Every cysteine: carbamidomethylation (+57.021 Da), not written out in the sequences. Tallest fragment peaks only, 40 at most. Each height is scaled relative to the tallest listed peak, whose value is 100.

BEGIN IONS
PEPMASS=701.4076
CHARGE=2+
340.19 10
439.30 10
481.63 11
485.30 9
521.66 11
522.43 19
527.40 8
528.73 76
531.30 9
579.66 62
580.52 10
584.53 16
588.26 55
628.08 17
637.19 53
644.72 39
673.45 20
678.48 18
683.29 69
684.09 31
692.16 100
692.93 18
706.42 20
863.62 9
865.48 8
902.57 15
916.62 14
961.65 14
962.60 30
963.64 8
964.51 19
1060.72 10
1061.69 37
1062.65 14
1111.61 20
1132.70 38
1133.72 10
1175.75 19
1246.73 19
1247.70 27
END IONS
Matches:
1) ILGSEHEVVFK(+8)K(+8)	almost certain, 99%
Calculated monoisotopic mass: 1400.7998 Da
Mass error: +0.6 ppm
Matched intensity: 30%
Cleavages seen: 7 of 11
Protein: Glutamate synthase, large subunit (gltB, A0A0H3KEH4)
Location: 100-111
Neutral mass: 1400.801 Da
Residues whose order the peaks leave open: G3-E5, H6-V8
What each peak is:
- 588.26: y10^2
- 644.72: y11^2
- 692.16: p-18^2
- 865.48: b8
- 902.57: y7
- 964.51: b9
- 1111.61: b10
- 1175.75: y10
- 1247.70: b11

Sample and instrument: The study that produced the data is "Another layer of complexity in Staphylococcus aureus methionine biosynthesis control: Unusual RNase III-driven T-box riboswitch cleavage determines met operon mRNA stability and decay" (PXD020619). The sample analysed here came from Staphylococcus aureus subsp. aureus str. Newman. Sample details: strain: Newman; material: cells; medium: chemically defined medium without methionine; treatment: methionine addition after methionine deprivation; dose: 10 mM methionine. Protein cleavage by trypsin. MS2 resolution: low (0.5 m/z tolerance).